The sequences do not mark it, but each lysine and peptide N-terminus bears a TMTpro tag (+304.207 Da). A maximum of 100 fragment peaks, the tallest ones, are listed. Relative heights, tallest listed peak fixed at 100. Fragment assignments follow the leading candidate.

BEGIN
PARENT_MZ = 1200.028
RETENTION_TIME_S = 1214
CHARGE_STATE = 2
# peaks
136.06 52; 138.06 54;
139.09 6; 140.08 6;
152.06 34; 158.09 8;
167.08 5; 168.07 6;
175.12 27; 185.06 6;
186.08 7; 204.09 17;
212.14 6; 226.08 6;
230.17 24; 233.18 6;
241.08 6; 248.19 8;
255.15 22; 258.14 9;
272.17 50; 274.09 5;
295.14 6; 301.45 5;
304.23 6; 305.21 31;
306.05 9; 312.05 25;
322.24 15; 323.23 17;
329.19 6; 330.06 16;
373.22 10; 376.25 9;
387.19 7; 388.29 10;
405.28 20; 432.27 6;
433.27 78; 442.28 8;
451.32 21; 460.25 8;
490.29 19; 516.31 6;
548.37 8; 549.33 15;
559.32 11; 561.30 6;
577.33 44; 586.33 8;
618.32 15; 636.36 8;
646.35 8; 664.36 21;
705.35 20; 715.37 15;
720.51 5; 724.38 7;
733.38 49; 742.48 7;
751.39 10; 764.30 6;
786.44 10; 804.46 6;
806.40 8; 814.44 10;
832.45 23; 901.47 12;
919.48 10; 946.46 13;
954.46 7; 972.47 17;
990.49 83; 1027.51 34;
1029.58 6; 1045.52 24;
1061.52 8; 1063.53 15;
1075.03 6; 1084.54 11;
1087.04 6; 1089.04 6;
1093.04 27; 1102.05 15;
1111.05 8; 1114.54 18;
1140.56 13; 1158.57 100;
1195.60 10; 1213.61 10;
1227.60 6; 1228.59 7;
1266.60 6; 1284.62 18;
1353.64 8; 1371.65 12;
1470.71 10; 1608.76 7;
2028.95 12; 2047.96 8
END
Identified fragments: 175.12 y1 +R, 272.17 y2 +P, 373.22 y3 +T, 460.25 y4 +S, 561.30 y5 +T, 618.32 y6 +G, 705.35 y7 +S, 806.40 y8 +T, 990.49 y10 +PS, 1061.52 y11 +A, 1158.57 y12 +P, 433.27 b1 +Q, 490.29 b2 +G, 577.33 b3 +S, 664.36 b4 +S, 158.09 y1-NH3, 255.15 y2-NH3, 972.47 y10-H2O, 1140.56 y12-H2O, 1227.60 y13-H3PO4, 1284.62 y14-H3PO4, 1371.65 y15-H3PO4, 1470.71 y16-H3PO4, 559.32 b3-H2O, 646.35 b4-H2O, 733.38 b5-H3PO4, 832.45 b6-H3PO4, 919.48 b7-H3PO4, 405.28 a1, 549.33 a3, 636.36 a4, 387.19 internal TSTP, 305.21 tag ion, 1228.59 y13-H3PO4 isotope
Top hit: QGSSS[Phospho]VSGS[Phospho]PAPSTSGTSTPR, 85%; QGSSSVS[Phospho]GS[Phospho]PAPSTSGTSTPR, 10%
Elemental formula: C84[13C]7H154N26[15N]2O43P2
Theoretical neutral mass: 2398.0375 Da
Explained intensity: 50%
Cleavages seen: 15 of 20
From protein: Voltage-dependent P/Q-type calcium channel subunit alpha-1A (Cacna1a, P97445)
Position in protein: 2212-2232
Measured neutral mass: 2398.041 Da

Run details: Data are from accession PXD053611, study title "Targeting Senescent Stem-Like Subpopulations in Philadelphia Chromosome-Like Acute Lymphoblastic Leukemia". Species: Mus musculus. Protease for the digest: trypsin. Spectra from Q Exactive HF, fragmentation method HCD.